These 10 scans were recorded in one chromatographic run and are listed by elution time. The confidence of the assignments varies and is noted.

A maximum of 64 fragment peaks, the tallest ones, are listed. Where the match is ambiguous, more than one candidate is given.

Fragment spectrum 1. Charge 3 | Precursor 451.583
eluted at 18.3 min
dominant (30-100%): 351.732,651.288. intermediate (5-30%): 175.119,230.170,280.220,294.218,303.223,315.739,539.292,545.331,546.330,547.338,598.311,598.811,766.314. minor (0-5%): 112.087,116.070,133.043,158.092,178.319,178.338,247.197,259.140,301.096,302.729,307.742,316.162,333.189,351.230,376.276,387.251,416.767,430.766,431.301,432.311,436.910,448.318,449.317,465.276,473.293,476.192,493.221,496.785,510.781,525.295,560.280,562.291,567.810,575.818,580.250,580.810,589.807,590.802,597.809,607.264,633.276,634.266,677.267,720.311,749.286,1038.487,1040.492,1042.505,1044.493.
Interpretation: (+229.16)-K(+229.16)N(+0.98)ASC(+57.02)GTR, 99%
Molecular formula: C49[13C]8H99N15[15N]2O18S | Calculated mass: 1351.7284 Da | Matched intensity: 57% | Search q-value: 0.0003 | Species: Homo sapiens | Measured neutral mass: 1351.727 Da
Peak assignments: {"351.732": "b_2 2+", "651.288": "y_6", "230.170": "whole tag", "175.119": "y_1", "766.314": "y_7", "539.292": "b_6 2+", "294.218": "b_1 2+", "158.092": "y_1-NH3", "430.766": "b_4 2+", "510.781": "b_5 2+", "476.192": "y_4-NH3", "580.250": "y_5", "633.276": "y_6-H2O", "634.266": "y_6-NH3", "387.251": "b_3 2+", "316.162": "y_3-NH3", "580.810": "b_7-H2O 2+", "333.189": "y_3", "749.286": "y_7-NH3", "493.221": "y_4", "259.140": "y_2-NH3", "133.043": "C(cam) immonium", "112.087": "R-NH3 immonium"}

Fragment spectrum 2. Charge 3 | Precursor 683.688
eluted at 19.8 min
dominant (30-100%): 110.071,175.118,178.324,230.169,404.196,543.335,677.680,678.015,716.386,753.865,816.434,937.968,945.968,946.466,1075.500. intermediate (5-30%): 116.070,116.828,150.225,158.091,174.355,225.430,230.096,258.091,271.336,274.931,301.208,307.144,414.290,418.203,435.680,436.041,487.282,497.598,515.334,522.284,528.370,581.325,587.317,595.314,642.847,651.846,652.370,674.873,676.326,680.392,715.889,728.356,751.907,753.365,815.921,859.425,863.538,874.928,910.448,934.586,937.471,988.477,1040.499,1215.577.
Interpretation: (+229.16)-ALEHHRSEIQAEQDR selected as M+1, 99%
Molecular formula: C82[13C]4H139N28[15N]O29 | Calculated mass: 2047.0398 Da | Matched intensity: 58% | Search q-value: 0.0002 | Species: Homo sapiens | Measured neutral mass: 2048.042 Da (M+1 peak)
Peak assignments: {"937.968": "b_14 2+ iso1", "175.118": "y_1", "678.015": "prec-NH3 3+ iso1", "543.335": "b_3", "716.386": "b_10 2+ iso1", "230.169": "whole tag", "753.865": "y_12 2+ iso1", "1075.500": "y_9", "110.071": "H immonium", "677.680": "prec-NH3 3+", "680.392": "b_4", "753.365": "y_12 2+", "301.208": "b_1", "937.471": "b_14 2+", "595.314": "b_8 2+", "418.203": "y_3", "715.889": "b_10 2+", "815.921": "b_12 2+", "859.425": "y_7", "487.282": "b_6 2+", "414.290": "b_2", "676.326": "y_11-NH3 2+", "642.847": "b_9-H2O 2+", "522.284": "b_7-NH3 2+", "988.477": "y_8", "158.091": "y_1-NH3", "515.334": "a_3"}

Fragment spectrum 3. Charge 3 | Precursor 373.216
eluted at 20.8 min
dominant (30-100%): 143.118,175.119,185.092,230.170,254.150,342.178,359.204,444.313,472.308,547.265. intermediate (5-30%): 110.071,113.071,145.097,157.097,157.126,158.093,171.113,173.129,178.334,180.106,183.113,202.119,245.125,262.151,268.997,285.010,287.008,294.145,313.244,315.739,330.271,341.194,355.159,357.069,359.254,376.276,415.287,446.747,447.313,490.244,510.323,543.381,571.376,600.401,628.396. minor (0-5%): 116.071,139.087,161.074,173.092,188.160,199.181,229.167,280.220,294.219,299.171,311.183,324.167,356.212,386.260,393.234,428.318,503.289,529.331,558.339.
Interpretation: K(+229.16)GGVGMPSR, 95%
Molecular formula: C44[13C]4H85N14[15N]O13S | Calculated mass: 1116.6277 Da | Matched intensity: 64% | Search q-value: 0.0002 | Species: Homo sapiens | Measured neutral mass: 1116.626 Da
Peak assignments: {"230.170": "whole tag", "472.308": "b_3", "359.204": "y_3", "547.265": "y_5", "185.092": "internal PS", "175.119": "y_1", "342.178": "y_3-NH3", "444.313": "a_3", "415.287": "b_2", "543.381": "a_4", "628.396": "b_5", "180.106": "y_3 2+", "262.151": "y_2", "157.097": "internal GV", "245.125": "y_2-NH3", "490.244": "y_4", "158.093": "y_1-NH3", "330.271": "a_1", "600.401": "a_5", "341.194": "y_3-H2O", "571.376": "b_4"}

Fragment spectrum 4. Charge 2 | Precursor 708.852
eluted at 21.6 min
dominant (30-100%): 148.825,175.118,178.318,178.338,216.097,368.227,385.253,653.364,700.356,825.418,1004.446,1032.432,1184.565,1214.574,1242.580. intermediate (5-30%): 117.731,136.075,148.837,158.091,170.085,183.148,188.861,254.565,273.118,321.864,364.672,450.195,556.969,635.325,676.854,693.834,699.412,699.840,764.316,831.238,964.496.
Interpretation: SQGYRDGPGNPLR, 99%
Molecular formula: C59H93N21O20 | Calculated mass: 1415.6906 Da | Matched intensity: 54% | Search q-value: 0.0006 | Species: Homo sapiens | Measured neutral mass: 1415.689 Da
Peak assignments: {"175.118": "y_1", "1032.432": "b_10", "1184.565": "y_11-NH3", "385.253": "y_3", "653.364": "y_6", "216.097": "b_2", "368.227": "y_3-NH3", "1242.580": "b_12", "825.418": "y_8", "1004.446": "a_10", "699.840": "prec-H2O 2+", "273.118": "b_3", "964.496": "y_9-NH3", "764.316": "b_7", "158.091": "y_1-NH3", "136.075": "Y immonium"}

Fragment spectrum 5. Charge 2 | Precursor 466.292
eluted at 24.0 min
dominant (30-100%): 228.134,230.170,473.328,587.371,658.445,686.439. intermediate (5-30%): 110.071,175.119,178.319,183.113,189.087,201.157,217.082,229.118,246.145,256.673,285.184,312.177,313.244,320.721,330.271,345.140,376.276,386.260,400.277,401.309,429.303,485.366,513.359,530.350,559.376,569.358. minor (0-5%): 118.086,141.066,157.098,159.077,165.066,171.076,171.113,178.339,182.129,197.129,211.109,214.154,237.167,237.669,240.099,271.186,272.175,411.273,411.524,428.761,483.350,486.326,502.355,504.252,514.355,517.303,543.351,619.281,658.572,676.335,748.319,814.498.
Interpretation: K(+229.16)ATGVQV, 50%; or anything else, 50%
Measured neutral mass: 930.569 Da
Peak assignments: {"587.371": "b_4", "230.170": "whole tag", "658.445": "a_5", "228.134": "y_2-H2O", "686.439": "b_5", "429.303": "b_2", "229.118": "y_2-NH3", "530.350": "b_3", "559.376": "a_4", "330.271": "a_1", "285.184": "b_4-H2O 2+", "569.358": "b_4-H2O", "246.145": "y_2", "401.309": "a_2", "502.355": "a_3", "814.498": "b_6", "118.086": "y_1"}

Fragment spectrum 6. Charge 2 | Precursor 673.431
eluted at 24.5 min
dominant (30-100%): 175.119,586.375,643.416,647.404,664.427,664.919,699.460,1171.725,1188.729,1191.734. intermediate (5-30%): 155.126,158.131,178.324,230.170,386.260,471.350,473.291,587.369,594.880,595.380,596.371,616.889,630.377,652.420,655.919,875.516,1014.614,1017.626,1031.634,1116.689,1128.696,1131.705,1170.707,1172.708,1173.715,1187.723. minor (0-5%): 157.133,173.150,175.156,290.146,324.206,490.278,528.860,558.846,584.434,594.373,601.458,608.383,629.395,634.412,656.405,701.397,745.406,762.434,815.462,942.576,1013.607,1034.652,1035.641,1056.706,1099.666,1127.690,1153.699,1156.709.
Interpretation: LK(+229.16)LDK(+229.16)DR, 99%
Molecular formula: C54[13C]8H110N14[15N]2O16 | Calculated mass: 1344.8495 Da | Matched intensity: 43% | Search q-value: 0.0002 | Measured neutral mass: 1344.847 Da
Peak assignments: {"664.919": "prec-NH3 2+", "664.427": "prec-H2O 2+", "586.375": "b_6 2+", "699.460": "b_4", "175.119": "y_1", "647.404": "y_3", "230.170": "whole tag", "471.350": "b_2", "630.377": "y_3-NH3", "616.889": "y_6 2+", "875.516": "y_5", "473.291": "internal DK(+229.16)", "762.434": "y_4", "629.395": "y_3-H2O", "584.434": "b_3", "745.406": "y_4-NH3", "528.860": "b_5 2+", "290.146": "y_2", "608.383": "y_6-NH3 2+"}

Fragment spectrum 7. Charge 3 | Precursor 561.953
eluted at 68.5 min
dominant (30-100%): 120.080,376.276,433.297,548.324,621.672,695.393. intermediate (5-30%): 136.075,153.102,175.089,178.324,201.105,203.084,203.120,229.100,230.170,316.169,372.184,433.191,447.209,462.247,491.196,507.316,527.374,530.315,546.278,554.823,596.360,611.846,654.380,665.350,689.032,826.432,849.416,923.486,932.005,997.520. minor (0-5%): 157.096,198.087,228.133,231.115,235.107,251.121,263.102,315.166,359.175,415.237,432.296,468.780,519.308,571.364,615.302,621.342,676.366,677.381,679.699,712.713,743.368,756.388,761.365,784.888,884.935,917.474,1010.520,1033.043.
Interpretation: MAIMVQSPMFDGK(+229.16), 99%
Molecular formula: C71[13C]4H123N16[15N]O20S3 | Calculated mass: 1682.8397 Da | Matched intensity: 69% | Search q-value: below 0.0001 | Species: Homo sapiens | Measured neutral mass: 1682.837 Da
Peak assignments: {"433.297": "y_2", "120.080": "F immonium", "548.324": "y_3", "695.393": "y_4", "376.276": "y_1", "230.170": "whole tag", "316.169": "b_3", "923.486": "y_6", "203.084": "b_2", "826.432": "y_5", "175.089": "a_2", "201.105": "internal PM-CO", "546.278": "b_5", "462.247": "y_6 2+", "447.209": "b_4", "229.100": "internal PM", "203.120": "internal MV-CO", "530.315": "y_3-H2O", "491.196": "internal PMFD", "761.365": "b_7", "359.175": "internal MVQ", "1010.520": "y_7", "415.237": "internal AIMV", "263.102": "internal FD", "231.115": "internal MV", "228.133": "internal VQ", "315.166": "internal VQS", "677.381": "y_4-H2O", "235.107": "internal FD-CO"}

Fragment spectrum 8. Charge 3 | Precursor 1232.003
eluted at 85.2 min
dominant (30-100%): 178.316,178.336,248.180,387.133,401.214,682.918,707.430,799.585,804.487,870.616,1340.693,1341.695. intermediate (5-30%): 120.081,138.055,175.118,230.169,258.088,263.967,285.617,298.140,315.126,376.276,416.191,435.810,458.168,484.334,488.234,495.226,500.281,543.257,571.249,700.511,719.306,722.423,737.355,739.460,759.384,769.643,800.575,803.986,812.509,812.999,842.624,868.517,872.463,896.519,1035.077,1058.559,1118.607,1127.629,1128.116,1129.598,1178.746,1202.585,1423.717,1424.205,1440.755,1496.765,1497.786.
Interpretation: (+229.16)-LK(+229.16)VAPPNADLEQGFQEGVPNASVIMQVPER selected as M+2, 98%
Molecular formula: C158[13C]8H269N41[15N]2O49S | Calculated mass: 3690.9809 Da | Matched intensity: 54% | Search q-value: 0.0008 | Species: Homo sapiens | Measured neutral mass: 3692.987 Da (M+2 peak)
Peak assignments: {"1341.695": "y_12 iso1", "1340.693": "y_12", "870.616": "b_4", "682.918": "b_9 2+", "799.585": "b_3", "401.214": "y_3", "804.487": "b_11 2+ iso1", "230.169": "whole tag", "896.519": "b_13 2+", "739.460": "b_10 2+", "759.384": "y_6", "700.511": "b_2", "1058.559": "y_9", "803.986": "b_11 2+", "435.810": "b_4 2+", "175.118": "y_1", "120.081": "F immonium", "500.281": "y_4", "872.463": "y_7", "1129.598": "y_10", "1496.765": "y_14", "1178.746": "b_7", "842.624": "a_4", "1118.607": "b_17-NH3 2+", "315.126": "internal EQG", "484.334": "b_5 2+"}

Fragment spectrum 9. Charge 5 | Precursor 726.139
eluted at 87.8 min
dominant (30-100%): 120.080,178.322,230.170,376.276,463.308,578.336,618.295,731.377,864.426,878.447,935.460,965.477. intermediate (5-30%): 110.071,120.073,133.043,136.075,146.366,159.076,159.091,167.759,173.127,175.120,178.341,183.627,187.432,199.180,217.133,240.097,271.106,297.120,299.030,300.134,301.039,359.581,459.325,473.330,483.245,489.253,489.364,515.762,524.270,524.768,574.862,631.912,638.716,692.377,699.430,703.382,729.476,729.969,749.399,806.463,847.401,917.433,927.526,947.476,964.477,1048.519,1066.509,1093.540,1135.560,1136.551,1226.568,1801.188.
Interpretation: (+229.16)-GSDELFSTC(+57.02)VTNGPFIMSSNSASAAN(+0.98)GNDSK(+229.16) selected as M+2, 90%
Molecular formula: C145[13C]8H240N38[15N]2O57S2 | Calculated mass: 3623.6762 Da | Matched intensity: 61% | Species: Homo sapiens | Measured neutral mass: 3625.659 Da (M+2 peak)
Peak assignments: {"731.377": "b_5", "120.080": "F immonium", "864.426": "y_6", "376.276": "y_1", "463.308": "y_2", "618.295": "b_4", "878.447": "b_6", "230.170": "whole tag", "935.460": "y_7", "578.336": "y_3", "965.477": "b_7", "692.377": "y_4", "749.399": "y_5", "947.476": "b_7-H2O", "847.401": "y_6-NH3", "1048.519": "b_8-H2O", "1093.540": "y_9", "1226.568": "b_9", "703.382": "a_5", "489.253": "b_3", "159.076": "internal SA", "133.043": "C(cam) immonium"}

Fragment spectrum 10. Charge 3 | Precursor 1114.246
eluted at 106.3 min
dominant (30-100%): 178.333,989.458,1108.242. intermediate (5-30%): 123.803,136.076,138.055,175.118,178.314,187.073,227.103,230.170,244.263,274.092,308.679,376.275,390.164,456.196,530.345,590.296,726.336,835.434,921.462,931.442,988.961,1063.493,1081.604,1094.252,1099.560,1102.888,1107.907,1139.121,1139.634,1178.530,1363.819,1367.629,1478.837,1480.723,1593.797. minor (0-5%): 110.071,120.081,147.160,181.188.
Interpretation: (+229.16)-GSTDNLMDDIERAVDDGVNTFK(+229.16)VLTR selected as M+1, 60%; or anything else, 40%
Measured neutral mass: 3339.716 Da (M+1 peak)
Peak assignments: {"1108.242": "prec-NH3 3+", "989.458": "b_16 2+ iso1", "931.442": "b_15 2+", "230.170": "whole tag", "988.961": "b_16 2+", "1363.819": "y_10", "1178.530": "b_9", "1081.604": "y_17 2+", "590.296": "b_4", "1478.837": "y_11", "1063.493": "b_8", "175.118": "y_1", "1139.121": "y_18 2+", "1107.907": "prec-H2O 3+", "120.081": "F immonium"}

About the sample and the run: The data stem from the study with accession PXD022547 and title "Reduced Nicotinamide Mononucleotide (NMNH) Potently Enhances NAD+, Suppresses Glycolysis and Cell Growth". The sample was taken from Homo sapiens. Proteins extracted in 8 M urea, reduced, alkylated, trypsin digested 14 h, TMT sixplex labelled, pooled, desalted, HPLC fractionated; nano-LC-MS/MS on Orbitrap Fusion Lumos in data-dependent acquisition. Enzymatic digestion was performed using trypsin. Measured on Orbitrap Fusion Lumos (HCD).